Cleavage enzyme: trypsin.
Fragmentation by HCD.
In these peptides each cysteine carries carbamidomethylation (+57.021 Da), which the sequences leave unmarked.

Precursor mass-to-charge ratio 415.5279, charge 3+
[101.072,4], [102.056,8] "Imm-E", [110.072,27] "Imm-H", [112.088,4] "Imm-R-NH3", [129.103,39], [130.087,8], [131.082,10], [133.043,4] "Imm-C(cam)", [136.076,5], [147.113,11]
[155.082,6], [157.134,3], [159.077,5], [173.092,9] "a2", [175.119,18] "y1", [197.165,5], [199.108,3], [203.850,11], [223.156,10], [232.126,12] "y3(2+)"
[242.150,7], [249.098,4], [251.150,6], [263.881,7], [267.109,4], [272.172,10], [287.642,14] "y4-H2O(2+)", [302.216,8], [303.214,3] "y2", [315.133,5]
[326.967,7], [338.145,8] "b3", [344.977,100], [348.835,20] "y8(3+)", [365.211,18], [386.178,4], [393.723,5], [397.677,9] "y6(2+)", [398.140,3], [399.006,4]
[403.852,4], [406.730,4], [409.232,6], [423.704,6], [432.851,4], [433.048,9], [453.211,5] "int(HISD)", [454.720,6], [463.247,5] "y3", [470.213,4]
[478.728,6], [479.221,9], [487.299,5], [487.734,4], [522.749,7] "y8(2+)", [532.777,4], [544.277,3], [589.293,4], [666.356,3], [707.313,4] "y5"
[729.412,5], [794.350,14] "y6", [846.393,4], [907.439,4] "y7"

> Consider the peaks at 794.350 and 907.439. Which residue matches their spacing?
Observed difference: 113.089. Matching residue: leucine or isoleucine (L/I). Residue mass: 113.084.

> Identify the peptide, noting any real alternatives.
1. AEHISDECKR	99%